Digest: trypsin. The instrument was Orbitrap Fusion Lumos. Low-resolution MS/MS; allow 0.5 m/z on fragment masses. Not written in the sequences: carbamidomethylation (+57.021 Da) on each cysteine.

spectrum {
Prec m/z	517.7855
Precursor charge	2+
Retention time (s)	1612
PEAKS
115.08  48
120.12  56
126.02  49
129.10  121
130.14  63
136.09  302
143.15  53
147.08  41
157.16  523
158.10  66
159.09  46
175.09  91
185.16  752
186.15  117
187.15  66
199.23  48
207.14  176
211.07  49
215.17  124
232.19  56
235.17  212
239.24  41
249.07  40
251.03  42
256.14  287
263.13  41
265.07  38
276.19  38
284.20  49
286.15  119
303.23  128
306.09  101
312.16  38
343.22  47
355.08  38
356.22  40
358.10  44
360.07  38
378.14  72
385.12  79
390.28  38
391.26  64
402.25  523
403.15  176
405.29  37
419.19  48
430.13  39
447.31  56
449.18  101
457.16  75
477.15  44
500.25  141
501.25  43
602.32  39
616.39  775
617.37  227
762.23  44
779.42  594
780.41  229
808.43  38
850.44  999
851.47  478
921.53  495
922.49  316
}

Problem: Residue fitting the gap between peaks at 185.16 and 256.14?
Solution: The residue matching the gap of 70.98 is alanine (A), residue mass 71.04.

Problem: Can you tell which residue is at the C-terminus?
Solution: R, that is, arginine.

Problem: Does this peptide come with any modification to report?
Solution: No, nothing to report.

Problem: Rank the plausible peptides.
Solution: {"IAAYVDVAGR": "high"}

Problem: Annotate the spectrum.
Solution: 136.09 [Imm-Y] | 157.16 [a2] | 175.09 [y1] | 185.16 [b2] | 215.17 [y2-NH3] | 232.19 [y2] | 256.14 [b3] | 286.15 [y3-NH3] | 303.23 [y3] | 390.28 [y7++] | 391.26 [a4] | 402.25 [y4] | 403.15 [y4 13C] | 419.19 [b4] | 500.25 [y5-NH3 or b5-H2O] | 616.39 [y6] | 617.37 [y6 13C] | 779.42 [y7] | 780.41 [y7 13C] | 850.44 [y8] | 851.47 [y8 13C] | 921.53 [y9] | 922.49 [y9 13C]

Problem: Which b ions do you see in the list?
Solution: b2, b3 and b4.

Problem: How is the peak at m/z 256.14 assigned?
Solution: At m/z 256.14: b3, corresponding to the first 3 residues (IAA), charge 1+.

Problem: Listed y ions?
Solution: y1, y2, y3, y4, y6, y7, y8 and y9.

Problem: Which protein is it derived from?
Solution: Uncharacterized protein (CHLRE_06g296100v5, A0A2K3DQK6), residues 332 to 341.